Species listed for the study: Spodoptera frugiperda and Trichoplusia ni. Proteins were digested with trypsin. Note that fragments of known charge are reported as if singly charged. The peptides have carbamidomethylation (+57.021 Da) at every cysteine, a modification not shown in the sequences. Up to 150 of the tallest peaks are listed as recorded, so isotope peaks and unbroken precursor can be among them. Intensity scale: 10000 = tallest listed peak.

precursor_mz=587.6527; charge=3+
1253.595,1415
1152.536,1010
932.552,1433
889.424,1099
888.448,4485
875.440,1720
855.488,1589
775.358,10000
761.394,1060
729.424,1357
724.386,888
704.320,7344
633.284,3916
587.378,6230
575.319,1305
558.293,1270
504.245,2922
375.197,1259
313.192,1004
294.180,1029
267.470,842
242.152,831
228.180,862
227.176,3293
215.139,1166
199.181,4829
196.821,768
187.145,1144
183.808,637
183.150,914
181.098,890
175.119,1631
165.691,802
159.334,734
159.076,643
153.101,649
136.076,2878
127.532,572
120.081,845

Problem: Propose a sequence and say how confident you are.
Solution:
  LLAPLTYTLAAEEAER (confidence 99%)

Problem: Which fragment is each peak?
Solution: 136.076 = immonium Y, 175.119 = y1, 187.145 = LT-CO internal, 199.181 = a2, 215.139 = LT internal, 227.176 = b2, 228.180 = b2 M+1, 375.197 = y3, 504.245 = y4, 633.284 = y5, 704.320 = y6, 775.358 = y7, 855.488 = b8-H2O, 888.448 = y8, 1152.536 = y10, 1253.595 = y11